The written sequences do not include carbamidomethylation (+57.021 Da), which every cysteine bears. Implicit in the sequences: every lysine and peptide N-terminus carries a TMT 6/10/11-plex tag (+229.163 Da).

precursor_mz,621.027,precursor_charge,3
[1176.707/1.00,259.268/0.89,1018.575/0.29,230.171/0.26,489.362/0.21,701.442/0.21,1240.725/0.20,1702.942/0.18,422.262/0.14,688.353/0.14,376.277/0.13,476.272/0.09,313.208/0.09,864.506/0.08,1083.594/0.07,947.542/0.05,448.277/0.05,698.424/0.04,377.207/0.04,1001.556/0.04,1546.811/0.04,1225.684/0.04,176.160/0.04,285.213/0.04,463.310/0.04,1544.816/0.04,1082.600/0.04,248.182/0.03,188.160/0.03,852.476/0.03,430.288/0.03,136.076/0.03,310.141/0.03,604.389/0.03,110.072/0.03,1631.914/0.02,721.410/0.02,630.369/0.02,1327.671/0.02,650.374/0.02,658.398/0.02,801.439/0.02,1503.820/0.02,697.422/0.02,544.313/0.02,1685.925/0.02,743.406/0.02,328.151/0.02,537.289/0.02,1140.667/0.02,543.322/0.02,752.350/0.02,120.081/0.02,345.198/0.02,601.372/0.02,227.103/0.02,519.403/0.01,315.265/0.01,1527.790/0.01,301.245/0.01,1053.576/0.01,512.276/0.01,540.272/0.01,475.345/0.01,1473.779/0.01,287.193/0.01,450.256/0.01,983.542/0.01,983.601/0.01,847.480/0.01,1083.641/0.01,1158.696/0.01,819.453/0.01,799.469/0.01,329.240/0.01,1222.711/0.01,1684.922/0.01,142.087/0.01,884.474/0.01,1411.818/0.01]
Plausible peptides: {"GYSLAYKEDK": "highly likely"}
PTMs: only the fixed ones | Explained intensity: 13% | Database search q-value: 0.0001 | Taxon: Bacillus subtilis | Residues the ladder does not order: K7-D9
Peak assignments:
136.08: imm(Y)
230.17: tag ion
287.19: b1
376.28: y1
422.26: a2
450.26: b2
537.29: b3
650.37: b4
721.41: b5
743.41: b9^2
884.47: b6
1140.67: y5
1411.82: y8

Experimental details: The sample comes from Bacillus subtilis PY79. Spores lysed in 8 M urea, reduced with TCEP, alkylated with chloroacetamide, digested with LysC and trypsin, C18 desalted, TMT10plex labelled, high-pH reversed-phase fractionated into 8 fractions; nano-UPLC C18 with Orbitrap Fusion Lumos HCD data-dependent acquisition. Sample conditions: strain: PY79; material: mature spores; extract: high pH reversed-phase peptide fraction; fraction: 4. The digesting enzyme was trypsin.